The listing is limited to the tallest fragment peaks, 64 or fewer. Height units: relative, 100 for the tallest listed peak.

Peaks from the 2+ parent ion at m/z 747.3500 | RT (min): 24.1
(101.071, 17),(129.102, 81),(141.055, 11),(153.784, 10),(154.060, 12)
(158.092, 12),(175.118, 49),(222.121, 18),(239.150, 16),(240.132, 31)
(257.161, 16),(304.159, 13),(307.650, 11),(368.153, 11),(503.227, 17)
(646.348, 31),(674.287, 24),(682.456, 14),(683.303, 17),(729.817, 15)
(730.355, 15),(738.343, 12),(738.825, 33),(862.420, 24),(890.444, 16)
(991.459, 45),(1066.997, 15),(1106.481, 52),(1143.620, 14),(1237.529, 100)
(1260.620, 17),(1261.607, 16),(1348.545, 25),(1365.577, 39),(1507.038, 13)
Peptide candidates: {"KQMDETDQTIER": "99%"}
Modifications: none | Error: +1.8 ppm | Bonds covered: 8 of 11 | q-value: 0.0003 | Observed mass: 1492.685 Da | Order taken from the database: T6-D7, Q8-I10
Peak annotations: [(101.071, "imm. Q"), (158.092, "y1-NH3"), (175.118, "y1"), (239.150, "b2-H2O"), (240.132, "b2-NH3"), (257.161, "b2"), (304.159, "y2"), (503.227, "b4"), (646.348, "y5"), (674.287, "y11-H2O++"), (683.303, "y11++"), (738.343, "precursor-H2O++"), (738.825, "precursor-NH3++"), (862.420, "y7"), (991.459, "y8"), (1106.481, "y9"), (1237.529, "y10"), (1348.545, "y11-NH3"), (1365.577, "y11")]

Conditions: The origin of the sample is Marchantia polymorpha. Sample conditions: run type: fraction series; material: thallus with rhizoids; pooled conditions: Tak-1, Tak-2, Mpfer-1, Mpmri-1; extract: strong cation exchange fractionation; fraction: SCX fraction 5. The proteins were cleaved with trypsin. Spectra were acquired by HCD fragmentation; the instrument was Q Exactive Plus.